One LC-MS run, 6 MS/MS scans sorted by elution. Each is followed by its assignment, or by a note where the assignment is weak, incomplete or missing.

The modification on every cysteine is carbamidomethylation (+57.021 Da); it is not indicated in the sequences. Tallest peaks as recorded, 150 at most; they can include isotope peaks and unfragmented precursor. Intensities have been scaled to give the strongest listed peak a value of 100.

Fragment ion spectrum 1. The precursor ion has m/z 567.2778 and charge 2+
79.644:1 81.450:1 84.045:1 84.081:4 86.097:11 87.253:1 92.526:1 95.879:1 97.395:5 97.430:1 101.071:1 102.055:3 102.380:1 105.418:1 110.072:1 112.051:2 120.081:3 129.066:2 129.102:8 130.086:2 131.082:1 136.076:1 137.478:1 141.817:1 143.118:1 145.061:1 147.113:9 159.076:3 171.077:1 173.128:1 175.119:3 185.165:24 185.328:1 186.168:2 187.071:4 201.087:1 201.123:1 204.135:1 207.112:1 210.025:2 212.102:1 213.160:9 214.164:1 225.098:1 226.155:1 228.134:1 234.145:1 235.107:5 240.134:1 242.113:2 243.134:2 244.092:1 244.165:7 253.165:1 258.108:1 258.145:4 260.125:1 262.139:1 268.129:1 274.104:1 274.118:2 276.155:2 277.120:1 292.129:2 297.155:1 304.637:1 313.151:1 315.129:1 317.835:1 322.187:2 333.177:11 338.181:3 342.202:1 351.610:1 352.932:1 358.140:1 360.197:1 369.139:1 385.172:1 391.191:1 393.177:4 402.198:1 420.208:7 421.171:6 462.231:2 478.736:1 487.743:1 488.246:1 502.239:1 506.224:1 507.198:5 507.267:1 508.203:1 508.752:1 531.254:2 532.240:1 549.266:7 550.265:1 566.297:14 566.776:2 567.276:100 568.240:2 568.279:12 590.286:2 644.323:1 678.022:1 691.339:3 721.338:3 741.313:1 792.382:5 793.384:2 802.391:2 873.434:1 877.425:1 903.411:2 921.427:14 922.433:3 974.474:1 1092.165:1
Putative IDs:
1. SATAGTHFNAR with an M+1 precursor (likely)
Measured neutral mass: 1132.541 Da (M+1 peak)
Fragment ions: precursor++ iso1 at 567.276, y1 at 175.119, b2 at 159.076, F immonium at 120.081, precursor++ at 566.776, b3-H2O at 242.113, y7 at 802.391, y4 at 507.267, b3 at 260.125, y3 at 360.197, y9++ at 487.743, y9 at 974.474, H immonium at 110.072, y5 at 644.323, y9++ iso1 at 488.246, a2 at 131.082, y8 at 873.434, b4-H2O at 313.151, y9-H2O++ at 478.736, b7-H2O++ at 304.637

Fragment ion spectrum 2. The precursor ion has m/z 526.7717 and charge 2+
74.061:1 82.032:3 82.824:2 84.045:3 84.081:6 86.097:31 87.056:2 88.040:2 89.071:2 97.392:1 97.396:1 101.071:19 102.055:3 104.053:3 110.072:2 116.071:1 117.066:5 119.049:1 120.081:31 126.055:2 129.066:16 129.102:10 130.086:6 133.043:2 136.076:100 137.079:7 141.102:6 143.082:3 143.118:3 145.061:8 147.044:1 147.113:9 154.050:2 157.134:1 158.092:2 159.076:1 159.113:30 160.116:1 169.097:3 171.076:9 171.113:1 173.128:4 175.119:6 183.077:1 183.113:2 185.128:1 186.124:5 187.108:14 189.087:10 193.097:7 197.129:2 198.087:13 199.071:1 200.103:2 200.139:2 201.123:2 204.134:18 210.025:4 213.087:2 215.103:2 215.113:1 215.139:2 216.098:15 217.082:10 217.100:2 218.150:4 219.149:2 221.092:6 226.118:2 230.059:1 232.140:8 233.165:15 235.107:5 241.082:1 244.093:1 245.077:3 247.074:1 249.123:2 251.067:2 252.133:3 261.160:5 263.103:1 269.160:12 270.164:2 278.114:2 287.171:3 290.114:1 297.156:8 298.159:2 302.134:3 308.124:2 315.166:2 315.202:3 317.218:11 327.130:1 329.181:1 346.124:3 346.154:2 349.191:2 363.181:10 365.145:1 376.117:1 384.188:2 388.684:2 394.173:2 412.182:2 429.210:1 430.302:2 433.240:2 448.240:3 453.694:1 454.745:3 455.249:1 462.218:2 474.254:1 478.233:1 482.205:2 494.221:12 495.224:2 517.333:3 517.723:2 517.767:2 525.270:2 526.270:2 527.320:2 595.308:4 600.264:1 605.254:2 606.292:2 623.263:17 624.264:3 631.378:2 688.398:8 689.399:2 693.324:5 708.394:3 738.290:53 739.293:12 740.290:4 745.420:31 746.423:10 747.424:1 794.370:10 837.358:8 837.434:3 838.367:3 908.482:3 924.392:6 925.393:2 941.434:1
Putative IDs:
1. SGYGGNSLLGK (confident)
Modifications: none | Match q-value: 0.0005 | Measured neutral mass: 1051.529 Da | Cleavage: one end was not made by the enzyme | Residues the ladder does not order: S1-G2
Fragment ions: Y immonium at 136.076, y8 at 745.420, L/I immonium at 86.097, y2 at 204.134, y2-NH3 at 187.108, y3 at 317.218, y1-H2O at 129.102, y8 iso1 at 746.423, y1 at 147.113, int NSL-H2O at 297.156, y7 at 688.398, b2 at 145.061, Y immonium iso1 at 137.079, K-NH3 immonium at 84.081, y1-NH3 at 130.086, a2 at 117.066, y2-H2O at 186.124, y9 at 908.482, y5 at 517.333, y9++ at 454.745, b3 at 308.124, precursor-H2O++ at 517.767, y4 at 430.302, y7 iso1 at 689.399, N immonium at 87.056, int NSL-H2O iso1 at 298.159, int GYG at 278.114, y6 at 631.378, int NSL at 315.166, b3-H2O at 290.114, b4 at 365.145, y9++ iso1 at 455.249, y10-H2O++ at 474.254, y8 iso2 at 747.424

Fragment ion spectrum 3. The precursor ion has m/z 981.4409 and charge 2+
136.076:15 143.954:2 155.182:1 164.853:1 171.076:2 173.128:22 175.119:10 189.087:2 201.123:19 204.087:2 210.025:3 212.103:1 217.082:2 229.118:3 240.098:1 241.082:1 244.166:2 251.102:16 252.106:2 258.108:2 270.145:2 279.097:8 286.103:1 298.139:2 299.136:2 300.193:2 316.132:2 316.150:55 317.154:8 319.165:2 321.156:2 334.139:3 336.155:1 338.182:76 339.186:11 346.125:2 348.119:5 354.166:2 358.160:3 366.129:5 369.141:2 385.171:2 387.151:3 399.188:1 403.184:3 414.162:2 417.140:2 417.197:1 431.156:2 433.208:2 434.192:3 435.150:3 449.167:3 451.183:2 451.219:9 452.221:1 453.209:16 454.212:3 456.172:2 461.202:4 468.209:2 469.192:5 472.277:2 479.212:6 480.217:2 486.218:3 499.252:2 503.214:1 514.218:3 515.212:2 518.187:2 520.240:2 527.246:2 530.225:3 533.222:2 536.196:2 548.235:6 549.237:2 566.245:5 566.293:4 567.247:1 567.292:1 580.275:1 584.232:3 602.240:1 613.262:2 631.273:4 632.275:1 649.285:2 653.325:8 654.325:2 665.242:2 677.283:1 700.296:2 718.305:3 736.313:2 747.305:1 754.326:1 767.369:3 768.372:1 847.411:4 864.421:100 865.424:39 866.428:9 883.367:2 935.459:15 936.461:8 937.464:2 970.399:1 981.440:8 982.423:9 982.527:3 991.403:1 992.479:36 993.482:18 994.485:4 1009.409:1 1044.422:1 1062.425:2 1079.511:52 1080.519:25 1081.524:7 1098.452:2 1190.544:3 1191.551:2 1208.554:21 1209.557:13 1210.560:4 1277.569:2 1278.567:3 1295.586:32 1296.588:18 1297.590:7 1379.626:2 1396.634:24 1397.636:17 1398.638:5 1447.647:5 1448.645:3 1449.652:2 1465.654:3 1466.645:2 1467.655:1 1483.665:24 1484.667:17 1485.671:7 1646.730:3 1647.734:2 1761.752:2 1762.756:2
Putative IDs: unknown
Measured neutral mass: 1960.867 Da

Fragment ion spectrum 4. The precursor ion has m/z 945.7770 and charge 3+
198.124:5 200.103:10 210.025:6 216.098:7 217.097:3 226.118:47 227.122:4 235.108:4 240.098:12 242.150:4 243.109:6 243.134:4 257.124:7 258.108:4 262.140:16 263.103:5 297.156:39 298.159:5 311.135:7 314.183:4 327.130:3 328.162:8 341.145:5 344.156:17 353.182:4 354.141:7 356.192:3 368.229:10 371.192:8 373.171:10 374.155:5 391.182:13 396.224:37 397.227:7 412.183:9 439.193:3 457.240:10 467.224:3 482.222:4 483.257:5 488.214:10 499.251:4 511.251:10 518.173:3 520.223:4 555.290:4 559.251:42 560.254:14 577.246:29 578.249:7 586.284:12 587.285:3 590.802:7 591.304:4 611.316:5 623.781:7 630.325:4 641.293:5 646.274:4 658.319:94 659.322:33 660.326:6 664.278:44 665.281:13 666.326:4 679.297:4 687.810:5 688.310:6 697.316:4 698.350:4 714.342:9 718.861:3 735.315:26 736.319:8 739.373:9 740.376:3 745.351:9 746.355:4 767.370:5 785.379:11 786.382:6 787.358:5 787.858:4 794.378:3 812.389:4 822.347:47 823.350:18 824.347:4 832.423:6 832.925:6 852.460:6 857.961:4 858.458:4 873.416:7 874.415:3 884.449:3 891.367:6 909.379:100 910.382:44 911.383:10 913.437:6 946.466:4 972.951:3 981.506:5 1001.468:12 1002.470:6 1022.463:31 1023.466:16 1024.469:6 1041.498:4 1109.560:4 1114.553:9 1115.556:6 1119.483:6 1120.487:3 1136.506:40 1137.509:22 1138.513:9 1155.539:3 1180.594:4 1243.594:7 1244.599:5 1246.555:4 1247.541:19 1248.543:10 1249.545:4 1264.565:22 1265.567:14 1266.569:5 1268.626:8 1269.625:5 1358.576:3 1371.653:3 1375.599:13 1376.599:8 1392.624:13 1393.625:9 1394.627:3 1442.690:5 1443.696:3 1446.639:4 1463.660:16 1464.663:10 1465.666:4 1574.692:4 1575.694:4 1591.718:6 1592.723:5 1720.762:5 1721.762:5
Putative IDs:
1. FDPQAVSQQLEQAQQNLSSASGEEDK with an M+1 precursor (confident)
Modifications: none | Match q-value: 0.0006 | Species: Porites lobata | Measured neutral mass: 2834.309 Da (M+1 peak) | Residues the ladder does not order: F1-D2, P3-Q4, D25-K26
Fragment ions: y9 at 909.379, b6 at 658.319, y8 at 822.347, int PQ at 226.118, y9 iso1 at 910.382, y6 at 664.278, b5 at 559.251, y11 at 1136.506, int PQA at 297.156, int PQAV at 396.224, b6 iso1 at 659.322, y10 at 1022.463, y5 at 577.246, y7 at 735.315, y11 iso1 at 1137.509, y12 at 1264.565, y12-NH3 at 1247.541, y8 iso1 at 823.350, int SQQ at 344.156, y2 at 262.140, y14 at 1463.660, y10 iso1 at 1023.466, b5 iso1 at 560.254, y12 iso1 at 1265.567, y3 at 391.182, y13-NH3 at 1375.599, y6 iso1 at 665.281, y13 at 1392.624, b9 at 1001.468, int EQ-H2O at 240.098, int SQQL at 457.240, y12-NH3 iso1 at 1248.543, y3-H2O at 373.171, b4 at 488.214, int QA at 200.103, y9 iso2 at 911.383, y14 iso1 at 1464.663, b10 at 1114.553, y11 iso2 at 1138.513, y13 iso1 at 1393.625, b7 at 745.351, int DPQA at 412.183, y7 iso1 at 736.319, int QAQ at 328.162, int QLE at 371.192, y13-NH3 iso1 at 1376.599, b8 at 873.416, b11 at 1243.594, int QQ at 257.124, int PQAV iso1 at 397.227, y5 iso1 at 578.249, int SQ at 216.098, y12-H2O++ at 623.781, b6 iso2 at 660.326, b9 iso1 at 1002.470, y9-H2O at 891.367, y15 at 1591.718, y10 iso2 at 1024.469, y11-NH3 at 1119.483, int QN at 243.109, b10 iso1 at 1115.556, y13-H2O++ iso1 at 688.310, y13-H2O++ at 687.810, y15-H2O++ at 787.358, b6-NH3 at 641.293, b13 at 1442.690, y16 at 1720.762, int PQAVSQ at 611.316, int PQAVS at 483.257, y15 iso1 at 1592.723, int PQA iso1 at 298.159, b2 at 263.103, int DPQ at 341.145, y16 iso1 at 1721.762, y12 iso2 at 1266.569, y3-NH3 at 374.155, b11 iso1 at 1244.599, int PQ-CO at 198.124, int QL at 242.150, y12-NH3 iso2 at 1249.545, y15-H2O++ iso1 at 787.858, y4 at 520.223, int EQ at 258.108, a6 at 630.325, y8 iso2 at 824.347, int QQLE at 499.251, y12-H2O at 1246.555, a2 at 235.108, y15-NH3 at 1574.692, y15-NH3 iso1 at 1575.694, y14-NH3 at 1446.639, int QLE-H2O at 353.182, int PQ iso1 at 227.122, b7 iso1 at 746.355, y14 iso2 at 1465.666, int LE at 243.134, y6-H2O at 646.274, y11-NH3 iso1 at 1120.487, int QNL at 356.192, b8 iso1 at 874.415, b12 at 1371.653, y13 iso2 at 1394.627, b13 iso1 at 1443.696

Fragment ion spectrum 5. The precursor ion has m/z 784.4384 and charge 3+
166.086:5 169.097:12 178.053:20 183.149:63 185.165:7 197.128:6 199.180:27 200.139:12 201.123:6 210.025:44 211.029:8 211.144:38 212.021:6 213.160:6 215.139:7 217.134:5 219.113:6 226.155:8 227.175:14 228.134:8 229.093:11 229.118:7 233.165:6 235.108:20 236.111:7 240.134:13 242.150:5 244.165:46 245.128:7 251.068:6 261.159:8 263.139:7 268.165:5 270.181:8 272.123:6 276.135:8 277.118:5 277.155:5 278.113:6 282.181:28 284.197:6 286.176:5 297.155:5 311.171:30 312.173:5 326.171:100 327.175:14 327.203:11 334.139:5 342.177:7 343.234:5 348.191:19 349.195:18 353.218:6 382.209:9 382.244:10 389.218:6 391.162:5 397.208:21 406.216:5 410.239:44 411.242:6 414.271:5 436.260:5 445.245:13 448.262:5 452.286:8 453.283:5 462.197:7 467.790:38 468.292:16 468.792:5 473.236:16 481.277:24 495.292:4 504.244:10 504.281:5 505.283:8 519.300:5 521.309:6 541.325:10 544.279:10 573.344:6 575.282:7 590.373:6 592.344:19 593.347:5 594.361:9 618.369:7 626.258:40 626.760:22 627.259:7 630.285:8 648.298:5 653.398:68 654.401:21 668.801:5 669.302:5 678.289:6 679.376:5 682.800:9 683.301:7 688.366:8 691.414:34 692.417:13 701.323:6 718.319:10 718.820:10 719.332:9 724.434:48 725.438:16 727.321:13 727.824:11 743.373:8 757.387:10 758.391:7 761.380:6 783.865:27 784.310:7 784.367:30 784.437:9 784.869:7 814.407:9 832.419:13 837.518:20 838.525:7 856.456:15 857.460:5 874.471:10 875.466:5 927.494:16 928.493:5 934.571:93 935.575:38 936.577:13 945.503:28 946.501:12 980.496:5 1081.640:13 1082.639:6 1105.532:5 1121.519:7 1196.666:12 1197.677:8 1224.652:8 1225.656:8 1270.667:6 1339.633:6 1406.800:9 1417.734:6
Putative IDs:
1. IIGFADASVAPIDFPIAPAAAVPK (confident)
Modifications: none | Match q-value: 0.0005 | Species: Porites lobata | Measured neutral mass: 2350.293 Da | Cleavage: one end was not made by the enzyme | Residues the ladder does not order: F4-A7, S8-V9, P11-I12, P18-A20, P23-K24
Fragment ions: int PID at 326.171, y10 at 934.571, y7 at 653.398, y8 at 724.434, y2 at 244.165, int PAAAV at 410.239, y10 iso1 at 935.575, y10++ at 467.790, int APAA at 311.171, b10 at 945.503, int API at 282.181, a2 at 199.180, y7 iso1 at 654.401, int APID at 397.208, y9 at 837.518, y8 iso1 at 725.438, b10-H2O at 927.494, int PIDF at 473.236, y10++ iso1 at 468.292, b9-H2O at 856.456, b2 at 227.175, int PID iso1 at 327.175, int APA at 240.134, y10 iso2 at 936.577, y11 at 1081.640, b10 iso1 at 946.501, y12 at 1196.666, y7++ at 327.203, b9 at 874.471, y11++ at 541.325, b8-H2O at 757.387, y14 at 1406.800, precursor+++ at 784.437, y12 iso1 at 1197.677, int GFA at 276.135, y2-H2O at 226.155, b7 at 688.366, y9 iso1 at 838.525, b8-H2O iso1 at 758.391, b13 at 1270.667, int IGFA at 389.218, b14 at 1417.734, int PAAAV iso1 at 411.242, b3 at 284.197, int IAPA at 353.218, y11 iso1 at 1082.639, int PIAPAA at 521.309, int APAA iso1 at 312.173, b10-H2O iso1 at 928.493, int VAP at 268.165, y3 at 343.234, int FAD at 334.139, int AAV at 242.150, y10++ iso2 at 468.792, b9-H2O iso1 at 857.460, int GFAD at 391.162, y4 at 414.271

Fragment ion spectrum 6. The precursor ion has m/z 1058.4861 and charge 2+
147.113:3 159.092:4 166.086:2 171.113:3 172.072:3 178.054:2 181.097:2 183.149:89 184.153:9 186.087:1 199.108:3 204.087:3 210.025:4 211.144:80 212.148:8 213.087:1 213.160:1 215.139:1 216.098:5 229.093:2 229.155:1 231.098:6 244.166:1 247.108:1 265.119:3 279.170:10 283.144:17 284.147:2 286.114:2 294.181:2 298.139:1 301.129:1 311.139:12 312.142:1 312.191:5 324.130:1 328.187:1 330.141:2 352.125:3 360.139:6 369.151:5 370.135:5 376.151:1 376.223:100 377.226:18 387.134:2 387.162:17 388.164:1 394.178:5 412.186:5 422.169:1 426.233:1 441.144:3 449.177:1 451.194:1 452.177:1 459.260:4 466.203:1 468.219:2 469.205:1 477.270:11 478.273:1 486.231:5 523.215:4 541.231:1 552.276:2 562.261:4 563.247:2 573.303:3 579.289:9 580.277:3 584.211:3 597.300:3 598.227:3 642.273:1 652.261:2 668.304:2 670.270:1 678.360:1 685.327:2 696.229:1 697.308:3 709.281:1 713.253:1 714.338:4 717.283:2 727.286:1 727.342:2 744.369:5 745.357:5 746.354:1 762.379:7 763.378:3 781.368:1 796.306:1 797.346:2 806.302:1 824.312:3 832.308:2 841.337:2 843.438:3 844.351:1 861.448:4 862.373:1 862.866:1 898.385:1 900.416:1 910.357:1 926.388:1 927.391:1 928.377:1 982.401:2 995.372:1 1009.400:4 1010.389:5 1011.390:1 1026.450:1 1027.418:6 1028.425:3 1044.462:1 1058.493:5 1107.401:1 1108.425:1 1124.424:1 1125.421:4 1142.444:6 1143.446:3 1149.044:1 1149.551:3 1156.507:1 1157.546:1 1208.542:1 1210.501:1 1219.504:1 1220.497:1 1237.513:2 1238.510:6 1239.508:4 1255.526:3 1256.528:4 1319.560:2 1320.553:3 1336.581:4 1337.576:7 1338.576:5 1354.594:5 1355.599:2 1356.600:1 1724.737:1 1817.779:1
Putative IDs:
1. FYTEEGNWDLVGNNTPIF (confident)
Modifications: none | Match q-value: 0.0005 | Measured neutral mass: 2114.958 Da | Cleavage: one end was not made by the enzyme | Residues the ladder does not order: F1-Y2, G6-N7, G12-N14
Fragment ions: y3 at 376.223, int PI-CO at 183.149, int PI at 211.144, y3 iso1 at 377.226, int GNNT at 387.162, a2 at 283.144, b2 at 311.139, y4 at 477.270, y2 at 279.170, int PI-CO iso1 at 184.153, int PI iso1 at 212.148, y7 at 762.379, b11-NH3 at 1337.576, int TE at 231.098, int TEE at 360.139, b8 at 1027.418, b10-NH3 at 1238.510, b9 at 1142.444, precursor++ at 1058.493, b3 at 412.186, b11 at 1354.594, y7-NH3 at 745.357, b3-H2O at 394.178, int NT at 216.098, y7-H2O at 744.369, b11-NH3 iso1 at 1338.576, b8-NH3 at 1010.389, int TPI at 312.191, b4-H2O at 523.215, b11-H2O at 1336.581, y8 at 861.448, b10-NH3 iso1 at 1239.508, b8-H2O at 1009.400, b9-NH3 at 1125.421, y4-H2O at 459.260, W immonium at 159.092, b10 iso1 at 1256.528, int GN at 172.072, b10 at 1255.526, int YT at 265.119, y5-H2O at 573.303, b7-NH3 at 824.312, int TP-CO at 171.113, int TP at 199.108, y8-H2O at 843.438, y7 iso1 at 763.378, b8 iso1 at 1028.425, b9 iso1 at 1143.446, int GNN at 286.114, int TPI-H2O at 294.181, b11 iso1 at 1355.599, b5-H2O at 652.261, b10-H2O at 1237.513, int NNT at 330.141, b7 at 841.337, int NN at 229.093, y1 at 166.086, a2 iso1 at 284.147, int TP-H2O at 181.097, y7-NH3 iso1 at 746.354, b5 at 670.270, b4 at 541.231, a5 at 642.273, b2 iso1 at 312.142, int YT-H2O at 247.108, b9-H2O at 1124.424, b11 iso2 at 1356.600, int TE-H2O at 213.087, b8-NH3 iso1 at 1011.390, int NW at 301.129, int LV at 213.160, b6-H2O at 709.281, int DLV at 328.187, int NTPI at 426.233, int GNNT iso1 at 388.164, y4 iso1 at 478.273

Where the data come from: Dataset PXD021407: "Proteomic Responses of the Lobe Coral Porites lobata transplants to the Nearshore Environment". The biological source of the sample is Porites lobata. Reciprocal transplant experiment with lobe coral colonies from a polluted nearshore site and a less polluted offshore site, testing whether the populations are locally adapted. Fragments of three colonies per population were back- or cross-transplanted for 30 days (4 origin-by-site treatments) and the coral host proteome was compared. Sample details: material: coral fragment; extract: host S9 post-mitochondrial protein fraction, tryptic digest. Digestion was done with trypsin. Instrument = Q Exactive; fragmentation = HCD.